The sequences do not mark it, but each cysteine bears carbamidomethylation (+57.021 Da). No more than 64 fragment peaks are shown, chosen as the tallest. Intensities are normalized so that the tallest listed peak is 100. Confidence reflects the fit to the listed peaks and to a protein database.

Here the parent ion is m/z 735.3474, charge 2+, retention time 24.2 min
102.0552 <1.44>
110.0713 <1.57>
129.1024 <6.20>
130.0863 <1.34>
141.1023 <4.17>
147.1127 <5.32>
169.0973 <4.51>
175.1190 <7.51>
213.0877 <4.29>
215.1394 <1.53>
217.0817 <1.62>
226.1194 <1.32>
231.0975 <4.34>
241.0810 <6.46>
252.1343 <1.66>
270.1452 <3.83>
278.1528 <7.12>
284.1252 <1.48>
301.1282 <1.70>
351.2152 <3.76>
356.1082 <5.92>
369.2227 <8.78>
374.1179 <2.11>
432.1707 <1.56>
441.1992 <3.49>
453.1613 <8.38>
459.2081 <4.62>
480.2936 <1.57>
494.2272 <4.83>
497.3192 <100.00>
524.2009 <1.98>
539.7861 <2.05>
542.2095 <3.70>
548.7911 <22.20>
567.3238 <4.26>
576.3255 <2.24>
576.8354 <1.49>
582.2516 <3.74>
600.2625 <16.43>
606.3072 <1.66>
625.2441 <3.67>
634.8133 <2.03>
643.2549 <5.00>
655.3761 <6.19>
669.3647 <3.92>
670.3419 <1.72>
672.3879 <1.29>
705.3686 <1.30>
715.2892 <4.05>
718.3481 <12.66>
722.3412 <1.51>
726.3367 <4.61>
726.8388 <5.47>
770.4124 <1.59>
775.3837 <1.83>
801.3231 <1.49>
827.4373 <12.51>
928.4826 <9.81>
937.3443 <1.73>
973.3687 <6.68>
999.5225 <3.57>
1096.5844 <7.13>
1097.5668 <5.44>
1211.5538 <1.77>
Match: EEDPATGTGDPPRK [99%]
PTMs: none | Explained intensity: 70% | Bonds covered: 9 of 13 | Protein match: Ubiquitin carboxyl-terminal hydrolase 5 (USP5, P45974) | Position in protein: 81-94 | Neutral mass: 1468.680 Da | Stretches of unproven order: G9-D10, P11-R13
Assignments:
102.0552: a1
129.1024: y1-H2O
130.0863: y1-NH3
141.1023: internal PA-CO
147.1127: y1
169.0973: internal PA
213.0877: internal DP
231.0975: a2
241.0810: b2-H2O
252.1343: internal PAT-H2O
270.1452: internal PAT
284.1252: internal DPA
351.2152: internal PPR
356.1082: b3-H2O
374.1179: b3
453.1613: b4-H2O
480.2936: y4-NH3
497.3192: y4
524.2009: b5-H2O
539.7861: y11-H2O^2+
542.2095: b5
548.7911: y11^2+
606.3072: y12^2+
625.2441: b6-H2O
643.2549: b6
669.3647: y6
726.3367: prec-H2O^2+
726.8388: prec-NH3^2+
770.4124: y7
801.3231: b8
827.4373: y8
928.4826: y9
973.3687: b10
999.5225: y10
1096.5844: y11

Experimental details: Sample species: Homo sapiens. The sample: material: cell line; strain: DOV13. The digesting enzyme was trypsin. Fragmentation type: HCD.